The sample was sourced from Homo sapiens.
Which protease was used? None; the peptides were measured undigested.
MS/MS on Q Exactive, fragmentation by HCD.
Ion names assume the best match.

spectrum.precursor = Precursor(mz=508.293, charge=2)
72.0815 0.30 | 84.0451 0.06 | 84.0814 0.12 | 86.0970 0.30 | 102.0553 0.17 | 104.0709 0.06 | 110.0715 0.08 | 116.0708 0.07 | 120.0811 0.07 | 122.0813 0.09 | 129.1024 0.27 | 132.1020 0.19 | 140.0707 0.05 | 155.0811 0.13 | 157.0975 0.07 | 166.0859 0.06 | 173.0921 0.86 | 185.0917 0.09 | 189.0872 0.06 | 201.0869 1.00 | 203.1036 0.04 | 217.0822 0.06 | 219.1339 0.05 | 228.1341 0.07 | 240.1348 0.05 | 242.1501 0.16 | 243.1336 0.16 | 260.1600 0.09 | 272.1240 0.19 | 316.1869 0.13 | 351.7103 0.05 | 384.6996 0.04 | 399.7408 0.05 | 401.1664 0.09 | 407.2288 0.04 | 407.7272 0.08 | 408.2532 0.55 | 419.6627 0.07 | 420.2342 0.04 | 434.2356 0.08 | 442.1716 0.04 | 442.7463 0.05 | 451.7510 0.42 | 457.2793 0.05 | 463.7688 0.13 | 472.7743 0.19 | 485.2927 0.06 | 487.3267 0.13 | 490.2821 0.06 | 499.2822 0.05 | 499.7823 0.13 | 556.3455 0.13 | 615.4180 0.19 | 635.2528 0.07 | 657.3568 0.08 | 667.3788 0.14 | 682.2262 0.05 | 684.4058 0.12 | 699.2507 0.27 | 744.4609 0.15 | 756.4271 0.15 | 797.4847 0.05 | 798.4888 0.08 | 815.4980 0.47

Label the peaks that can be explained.
y1 at 132.1020 | y2 at 260.1600 | y4 at 487.3267 | y5 at 615.4180 | y6 at 744.4609 | y7 at 815.4980 | y7(2+) at 408.2532 | y8(2+) at 472.7743 | b2 at 201.0869 | b3 at 272.1240 | b4 at 401.1664 | b6 at 657.3568 | b7 at 756.4271 | b8(2+) at 442.7463 | y2-H2O at 242.1501 | y2-NH3 at 243.1336 | y7-H2O at 797.4847 | y7-NH3(2+) at 399.7408 | y8-H2O(2+) at 463.7688 | b8-NH3(2+) at 434.2356 | a2 at 173.0921 | precursor-H2O(2+) at 499.2822 | precursor-NH3(2+) at 499.7823 | int. VQ at 228.1341 | int. AEKK at 457.2793 | immonium V at 72.0815 | immonium E-H2O at 84.0451 | immonium K-NH3 at 84.0814 | immonium L/I at 86.0970 | immonium E at 102.0553

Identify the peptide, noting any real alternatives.
AEAEKKVQL
Posterior probability: 99%
Next best: none in contention

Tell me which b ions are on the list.
b2, b3, b4, b6, b7 and b8.